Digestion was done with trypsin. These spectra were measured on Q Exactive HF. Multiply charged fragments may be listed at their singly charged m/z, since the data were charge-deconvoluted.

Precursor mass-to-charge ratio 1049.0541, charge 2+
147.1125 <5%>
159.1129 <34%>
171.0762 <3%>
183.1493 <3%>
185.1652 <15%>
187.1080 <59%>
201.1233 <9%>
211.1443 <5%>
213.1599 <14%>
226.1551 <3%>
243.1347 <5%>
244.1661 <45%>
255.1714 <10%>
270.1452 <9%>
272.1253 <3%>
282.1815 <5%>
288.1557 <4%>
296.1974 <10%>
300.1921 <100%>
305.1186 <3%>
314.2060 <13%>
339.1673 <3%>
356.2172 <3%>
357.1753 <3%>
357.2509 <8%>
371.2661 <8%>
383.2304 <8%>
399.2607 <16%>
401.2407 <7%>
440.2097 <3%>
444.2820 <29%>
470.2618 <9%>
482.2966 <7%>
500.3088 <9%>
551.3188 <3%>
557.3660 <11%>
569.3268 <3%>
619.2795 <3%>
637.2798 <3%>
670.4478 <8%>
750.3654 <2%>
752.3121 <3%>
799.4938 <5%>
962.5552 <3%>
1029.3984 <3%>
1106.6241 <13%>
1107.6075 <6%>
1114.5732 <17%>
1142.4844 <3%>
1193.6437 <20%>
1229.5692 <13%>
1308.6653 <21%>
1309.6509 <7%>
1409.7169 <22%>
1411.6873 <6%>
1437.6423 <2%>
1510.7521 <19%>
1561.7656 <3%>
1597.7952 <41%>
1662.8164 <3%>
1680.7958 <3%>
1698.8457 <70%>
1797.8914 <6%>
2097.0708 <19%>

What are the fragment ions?
y(1) +K: 147.1125
y(2) +P: 244.1661
y(3) +L: 357.2509
y(4) +S: 444.2820
y(5) +I: 557.3660
y(6) +L: 670.4478
y(7) +E: 799.4938
y(8) +Y: 962.5552
y(11) +SGS: 1193.6437
y(12) +D: 1308.6653
y(13) +T: 1409.7169
y(14) +T: 1510.7521
y(15) +S: 1597.7952
y(16) +T: 1698.8457
b(2) +SV: 187.1080
b(3) +L: 300.1921
b(4) +V: 399.2607
b(5) +T: 500.3088
y(2)-H2O: 226.1551
b(3)-H2O: 282.1815
b(5)-H2O: 482.2966
b(6)-H2O: 569.3268
a(2): 159.1129
a(4): 371.2661
int. LP-CO: 183.1493
int. VL-CO: 185.1652
int. VT: 201.1233
int. LP: 211.1443
int. VL: 213.1599
int. EL: 243.1347
int. VTS-H2O: 270.1452
int. VTS: 288.1557
int. LVT-H2O: 296.1974
int. LVT: 314.2060
int. ELI: 356.2172
int. LVTS: 401.2407

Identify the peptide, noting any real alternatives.
- SVLVTSTTDSGSYELISLPK (99%)